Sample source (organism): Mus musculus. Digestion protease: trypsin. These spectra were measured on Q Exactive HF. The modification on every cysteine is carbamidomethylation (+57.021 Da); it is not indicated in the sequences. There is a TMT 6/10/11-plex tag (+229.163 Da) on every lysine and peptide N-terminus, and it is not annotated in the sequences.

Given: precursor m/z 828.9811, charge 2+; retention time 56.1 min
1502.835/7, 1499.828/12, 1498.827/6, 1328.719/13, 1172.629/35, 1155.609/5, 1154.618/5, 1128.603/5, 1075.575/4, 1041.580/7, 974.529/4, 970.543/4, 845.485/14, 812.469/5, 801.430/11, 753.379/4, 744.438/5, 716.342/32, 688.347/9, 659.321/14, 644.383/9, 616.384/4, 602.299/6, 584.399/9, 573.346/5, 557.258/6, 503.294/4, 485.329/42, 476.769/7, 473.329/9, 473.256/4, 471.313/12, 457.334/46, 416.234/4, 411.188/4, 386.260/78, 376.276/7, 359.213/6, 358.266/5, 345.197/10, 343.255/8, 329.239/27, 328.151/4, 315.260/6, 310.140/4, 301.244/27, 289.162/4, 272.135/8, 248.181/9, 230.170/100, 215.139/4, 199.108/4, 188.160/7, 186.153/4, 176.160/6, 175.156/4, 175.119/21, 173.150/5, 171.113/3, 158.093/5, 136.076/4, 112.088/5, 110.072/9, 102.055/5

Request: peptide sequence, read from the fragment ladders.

The neutral mass is 1655.948 Da for the 2+ precursor at m/z 828.9811.

y ladder, starting at 19.018 for water plus a proton, read from the C-terminus:
y1 175.119: +156.101 = R
y2 289.162: +114.043 = N
y4 503.294: +214.132 = maybe L/I + T; order not shown
y5 616.384: +113.090 = L/I
y(n) 744.438: +128.054 = maybe Q, or A + G; order not shown
y(n) 845.485: +101.047 = T
y(n) 974.529: +129.044 = E
y(n) 1075.575: +101.046 = T
y(n) 1172.629: +97.054 = P
y(n) 1328.719: +156.090 = maybe R, or G + V; order not shown
The gap from the last y ion to the whole peptide (MH+) is 328.24, which corresponds to V with the terminal +229.16

From a start of one proton (1.007), the b ions read from the N-terminal end:
b1 329.239: +328.232 = V with the terminal +229.16
b2 386.260: +57.021 = G
b3 485.329: +99.069 = V
b(n) 812.469: +327.140 = an unread stretch
b(n) 970.543: +158.074 = maybe A + S, or G + T; order not shown
b(n) 1041.580: +71.037 = A

b 970.543 plus y 744.438 differs from the neutral mass plus two protons by 57.02 = G

That gives VGVPTETGAL{214.132}NR; these steps do not settle the rest. Read L as L or I.

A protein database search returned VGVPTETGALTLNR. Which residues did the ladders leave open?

- TL: calculated 214.132, observed 214.132
Its calculated mass is 1655.941 Da, and the precursor gives 1655.948.

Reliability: very strong
Ion assignments:
175.119 y1
289.162 y2
503.294 y4
616.384 y5
744.438 y7
845.485 y8
974.529 y9
1075.575 y10
1172.629 y11
1328.719 y13
329.239 b1
386.260 b2
485.329 b3
812.469 b6
970.543 b8
1041.580 b9
158.093 y1-NH3
272.135 y2-NH3
1154.618 y11-H2O
1155.609 y11-NH3
301.244 a1
358.266 a2
457.334 a3
171.113 int. PT-CO
199.108 int. PT
215.139 int. LT
310.140 int. PTE-H2O
328.151 int. PTE
557.258 int. PTETGA
102.055 immonium E
112.088 immonium R-NH3
230.170 intact tag